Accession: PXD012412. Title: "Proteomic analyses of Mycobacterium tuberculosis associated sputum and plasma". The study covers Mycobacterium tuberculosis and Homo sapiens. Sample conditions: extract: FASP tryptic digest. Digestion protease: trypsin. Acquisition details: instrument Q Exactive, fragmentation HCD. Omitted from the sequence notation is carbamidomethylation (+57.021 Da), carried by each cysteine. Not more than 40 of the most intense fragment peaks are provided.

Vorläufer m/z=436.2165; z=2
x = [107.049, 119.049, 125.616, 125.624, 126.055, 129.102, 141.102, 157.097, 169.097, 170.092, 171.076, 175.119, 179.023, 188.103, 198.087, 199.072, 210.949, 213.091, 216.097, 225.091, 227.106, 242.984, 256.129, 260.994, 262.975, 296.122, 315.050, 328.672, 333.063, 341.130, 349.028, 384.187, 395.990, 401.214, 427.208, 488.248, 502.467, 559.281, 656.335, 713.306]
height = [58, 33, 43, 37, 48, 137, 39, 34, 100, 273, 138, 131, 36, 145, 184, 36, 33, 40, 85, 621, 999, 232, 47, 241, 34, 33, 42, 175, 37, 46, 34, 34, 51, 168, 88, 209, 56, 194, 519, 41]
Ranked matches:
- QSPASPER (very strong, 99%)
Elemental formula: C35H58N12O14; Monoisotopic mass: 870.4195 Da; Explained intensity: 37%; Backbone bonds with an ion: 5 of 7; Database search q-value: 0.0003; Protein: Keratin, type I cytoskeletal 13 (KRT13, P13646); Species: Homo sapiens; Precursor neutral mass: 870.418 Da; Stretches of unproven order: Q1-S2, P6-E7
Labelled peaks: y1 (175.119), a2 (188.103), b2-H2O (198.087), b2-NH3 (199.072), b2 (216.097), int. SPA (256.129), b3-NH3 (296.122), y6²⁺ (328.672), b4 (384.187), y3 (401.214), prec-H2O²⁺ (427.208), y4 (488.248), y5 (559.281), y6 (656.335)